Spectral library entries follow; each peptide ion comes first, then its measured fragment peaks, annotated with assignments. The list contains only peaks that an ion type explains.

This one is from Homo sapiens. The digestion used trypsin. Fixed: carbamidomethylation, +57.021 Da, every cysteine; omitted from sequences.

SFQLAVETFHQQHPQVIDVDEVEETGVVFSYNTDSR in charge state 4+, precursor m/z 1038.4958
175.119	56	y1
201.124	50	internal-VE-CO
207.113	41	a2
229.120	43	internal-VE
259.094	41	internal-EE
262.151	151	y2
358.163	48	internal-EVE
592.270	34	y5
755.330	143	y6
842.362	271	y7
939.466	44	b16++
989.430	528	y8
996.000	74	b17++
1053.533	43	b18++
1088.500	412	y9
1474.697	69	y13
1553.767	31	b13
2205.112	95	b19
2320.135	339	b20
2449.179	999	b21
2548.251	507	b22
2677.300	266	b23
2806.320	65	b24
2964.363	78	b26
P(correct): 99%

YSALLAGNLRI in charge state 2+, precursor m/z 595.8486
223.108	154	a2
233.092	298	b2-H2O
251.102	147	b2
304.129	495	b3-H2O
322.139	140	b3
530.300	136	b10++
572.352	405	y5
643.389	933	y6
756.474	999	y7
869.557	256	y8
940.593	339	y9
P(correct): 99%

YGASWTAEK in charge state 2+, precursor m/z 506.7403
147.113	180	y1
155.082	36	internal-TA-H2O
159.077	41	internal-AS
159.092	78	immonium W
173.092	38	internal-TA
193.097	158	a2
221.092	517	b2
258.145	85	y2-H2O
274.119	37	b3-H2O
276.156	84	y2
292.129	70	b3
347.192	182	y3
634.320	193	y5
703.335	48	y6-H2O
721.352	421	y6
792.389	328	y7
831.396	77	y8-H2O
849.410	999	y8
P(correct): 99%